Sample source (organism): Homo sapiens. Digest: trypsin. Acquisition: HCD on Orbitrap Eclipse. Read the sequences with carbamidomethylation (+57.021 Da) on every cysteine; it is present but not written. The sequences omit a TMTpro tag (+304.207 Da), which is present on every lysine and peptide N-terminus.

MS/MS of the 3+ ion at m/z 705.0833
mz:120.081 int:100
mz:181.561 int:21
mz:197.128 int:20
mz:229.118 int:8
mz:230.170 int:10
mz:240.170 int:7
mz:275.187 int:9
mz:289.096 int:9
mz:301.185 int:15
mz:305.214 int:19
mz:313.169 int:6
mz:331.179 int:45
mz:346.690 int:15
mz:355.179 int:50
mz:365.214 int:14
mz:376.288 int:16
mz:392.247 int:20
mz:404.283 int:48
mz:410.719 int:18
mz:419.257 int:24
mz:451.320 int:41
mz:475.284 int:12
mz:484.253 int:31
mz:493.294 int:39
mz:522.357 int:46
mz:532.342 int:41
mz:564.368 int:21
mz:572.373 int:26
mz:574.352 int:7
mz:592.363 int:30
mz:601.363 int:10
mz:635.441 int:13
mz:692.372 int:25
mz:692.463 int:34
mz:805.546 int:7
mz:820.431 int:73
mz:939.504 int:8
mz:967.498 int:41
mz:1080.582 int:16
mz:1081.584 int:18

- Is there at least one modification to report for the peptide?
  None to report.

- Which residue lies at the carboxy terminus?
  That is lysine (K).

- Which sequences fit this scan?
  * NICQFLVEIGLAK | very high

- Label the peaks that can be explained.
  120.08 imm. F; 229.12 int. VE; 289.10 int. CQ; 305.21 cleaved tag; 419.26 b(1)+; 451.32 y(1)+; 522.36 y(2)+; 532.34 b(2)+; 635.44 y(3)+; 692.37 b(3)+; 692.46 y(4)+; 805.55 y(5)+; 820.43 b(4)+; 939.50 a(5)+; 967.50 b(5)+; 1080.58 b(6)+; 1081.58 b(6)+ iso1

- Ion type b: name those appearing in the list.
  b1, b2, b3, b4, b5 and b6.

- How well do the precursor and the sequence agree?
  theoretical_mz=705.0827; error=+0.9 ppm.

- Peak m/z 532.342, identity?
  Identity of m/z 532.342: b(2)+ - the first 2 residues (NI), charge 1+.

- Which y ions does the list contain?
  y1, y2, y3, y4 and y5.